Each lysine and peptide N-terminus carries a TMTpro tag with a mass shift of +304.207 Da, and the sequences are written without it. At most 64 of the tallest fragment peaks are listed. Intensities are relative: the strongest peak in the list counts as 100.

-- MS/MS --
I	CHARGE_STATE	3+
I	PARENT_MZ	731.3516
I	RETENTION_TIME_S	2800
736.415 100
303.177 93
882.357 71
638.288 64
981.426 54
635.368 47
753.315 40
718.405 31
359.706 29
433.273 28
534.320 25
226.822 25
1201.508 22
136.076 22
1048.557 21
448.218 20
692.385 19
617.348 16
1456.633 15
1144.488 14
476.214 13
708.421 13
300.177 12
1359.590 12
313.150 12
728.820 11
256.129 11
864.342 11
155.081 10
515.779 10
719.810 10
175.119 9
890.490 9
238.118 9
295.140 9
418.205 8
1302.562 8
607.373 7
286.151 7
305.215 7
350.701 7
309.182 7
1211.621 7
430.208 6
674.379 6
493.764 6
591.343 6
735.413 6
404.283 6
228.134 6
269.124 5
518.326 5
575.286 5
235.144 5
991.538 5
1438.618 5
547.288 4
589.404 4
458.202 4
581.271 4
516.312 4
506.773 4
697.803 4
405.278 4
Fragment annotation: b4 (736.415); y2 (303.177); y7 (882.357); y5 (638.288); y8 (981.426); b3 (635.368); y6 (753.315); b4-H2O (718.405); b1 (433.273); b2 (534.320); y10 (1201.508); imm. Y (136.076); b8 (1048.557); y13 (1456.633); y9 (1144.488); int PGTGY (476.214); a4 (708.421); y12 (1359.590); int PGTG (313.150); y13 2+ (728.820); int TPG (256.129); y7-H2O (864.342); int PG (155.081); y13-H2O 2+ (719.810); y1 (175.119); b6 (890.490); int TPG-H2O (238.118); y3 (418.205); y11 (1302.562); a3 (607.373); y2-NH3 (286.151); intact tag (305.215); b9 (1211.621); b7 (991.538); y13-H2O (1438.618); y4 (581.271); b2-H2O (516.312); a1 (405.278)
Peptide: QTTTPGTGYVEDGYDQR
Confidence: 99%
Modified residues: only the fixed ones
Molecular formula: C87[13C]7H143N23[15N]2O35
Calculated mass: 2191.0354 Da
Error: -1.1 ppm
Matched intensity: 78%
Bond coverage: 16 of 16
Neutral mass: 2191.033 Da
Order taken from the database: none

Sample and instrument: Digestion: trypsin. Analysis was carried out on Orbitrap Fusion Lumos.